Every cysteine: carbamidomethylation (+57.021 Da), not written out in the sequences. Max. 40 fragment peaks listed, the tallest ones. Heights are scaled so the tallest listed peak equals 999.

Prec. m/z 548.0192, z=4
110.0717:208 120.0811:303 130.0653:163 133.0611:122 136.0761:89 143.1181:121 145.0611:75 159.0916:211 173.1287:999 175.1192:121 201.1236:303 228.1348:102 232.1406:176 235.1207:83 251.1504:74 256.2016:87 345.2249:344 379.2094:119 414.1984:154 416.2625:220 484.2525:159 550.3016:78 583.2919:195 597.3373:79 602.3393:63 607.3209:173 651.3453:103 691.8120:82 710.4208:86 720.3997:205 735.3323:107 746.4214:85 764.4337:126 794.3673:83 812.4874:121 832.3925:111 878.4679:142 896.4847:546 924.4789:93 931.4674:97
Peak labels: {"175.1192": "y1 +R", "232.1406": "y2 +G", "345.2249": "y3 +L", "416.2625": "y4 +A", "602.3393": "y5 +W", "832.3925": "y7 +DD", "931.4674": "y8 +V", "583.2919": "y10++ +PH", "691.8120": "y12++ +GC", "735.3323": "y13++ +S", "379.2094": "b3 +LQH", "607.3209": "b5 +LD", "720.3997": "b6 +L", "794.3673": "b14++", "110.0717": "imm. H", "159.0916": "imm. W"}
Likeliest peptide: LQHLDLSGCPHVDDWALGR
Confidence in the match: 0.99
PTMs: only the fixed ones | Chemical formula: C95H145N29O29S | Explained intensity: 37% | Cleavages seen: 12 of 18 | Protein: Distal membrane-arm assembly complex protein 2 (DMAC2, A0A8V0XZC5) | Protein's organism: Gallus gallus | Order not shown by the fragments: L1-H3, L4-D5, G8-C9, P10-H11

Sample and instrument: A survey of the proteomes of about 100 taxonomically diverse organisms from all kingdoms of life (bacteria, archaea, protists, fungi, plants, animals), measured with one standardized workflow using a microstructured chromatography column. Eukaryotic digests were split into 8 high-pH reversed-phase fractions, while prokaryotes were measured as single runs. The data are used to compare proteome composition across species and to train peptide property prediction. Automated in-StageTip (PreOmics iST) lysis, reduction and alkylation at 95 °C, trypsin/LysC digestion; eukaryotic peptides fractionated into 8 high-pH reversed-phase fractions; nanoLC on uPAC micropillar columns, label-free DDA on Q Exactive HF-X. Recorded for this sample: organism: Gallus gallus; fraction: high-pH fraction 7. Digest: trypsin. Fragmentation mode: HCD.